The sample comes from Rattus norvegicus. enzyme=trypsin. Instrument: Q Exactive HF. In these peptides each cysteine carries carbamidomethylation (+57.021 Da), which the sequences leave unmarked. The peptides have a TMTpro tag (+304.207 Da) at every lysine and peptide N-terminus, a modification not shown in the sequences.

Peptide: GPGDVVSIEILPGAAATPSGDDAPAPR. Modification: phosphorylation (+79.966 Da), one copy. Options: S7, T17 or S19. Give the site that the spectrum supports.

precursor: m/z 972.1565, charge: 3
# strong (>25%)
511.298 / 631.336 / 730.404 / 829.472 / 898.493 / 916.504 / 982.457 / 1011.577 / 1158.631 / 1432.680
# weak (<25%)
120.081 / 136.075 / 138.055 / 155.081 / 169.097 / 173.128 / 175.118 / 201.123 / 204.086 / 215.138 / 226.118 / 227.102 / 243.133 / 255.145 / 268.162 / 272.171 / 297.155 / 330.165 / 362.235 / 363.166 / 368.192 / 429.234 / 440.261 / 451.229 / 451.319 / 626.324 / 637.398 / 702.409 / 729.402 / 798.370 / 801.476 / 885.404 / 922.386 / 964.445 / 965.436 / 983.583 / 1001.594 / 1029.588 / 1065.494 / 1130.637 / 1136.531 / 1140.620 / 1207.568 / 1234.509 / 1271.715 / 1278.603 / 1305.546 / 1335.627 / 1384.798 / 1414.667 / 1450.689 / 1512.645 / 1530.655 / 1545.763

Modified at T17: GPGDVVSIEILPGAAAT[Phospho]PSGDDAPAPR. The fragment evidence, y9 at 885.404 and y10 at 982.457, agrees with T17 but not with S19. When tested against b7 at 916.504, b9 at 1158.631 and y16 at 1530.655, the placement at T17 holds and the placement at S7 does not.

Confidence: 99%
Assignments: 175.118 y1; 272.171 y2; 440.261 y4; 511.298 y5; 626.324 y6; 798.370 y8; 885.404 y9; 982.457 y10; 1234.509 y12; 1305.546 y13; 1530.655 y16; 362.235 b1; 631.336 b4; 730.404 b5; 829.472 b6; 916.504 b7; 1029.588 b8; 1158.631 b9; 1271.715 b10; 1384.798 b11; 255.145 y2-NH3; 964.445 y10-H2O; 965.436 y10-NH3; 1065.494 y11-H3PO4; 1136.531 y12-H3PO4; 1207.568 y13-H3PO4; 1278.603 y14-H3PO4; 1335.627 y15-H3PO4; 1432.680 y16-H3PO4; 1512.645 y16-H2O; 1545.763 y17-H3PO4; 898.493 b7-H2O; 1011.577 b8-H2O; 1140.620 b9-H2O; 702.409 a5; 801.476 a6; 1001.594 a8; 1130.637 a9; 155.081 internal PG; 169.097 internal AP; 173.128 internal SI-CO; 201.123 internal SI; 215.138 internal IE-CO; 226.118 internal PGA; 243.133 internal IE; 297.155 internal PGAA; 330.165 internal SIE; 368.192 internal PGAAA; 429.234 internal VSIE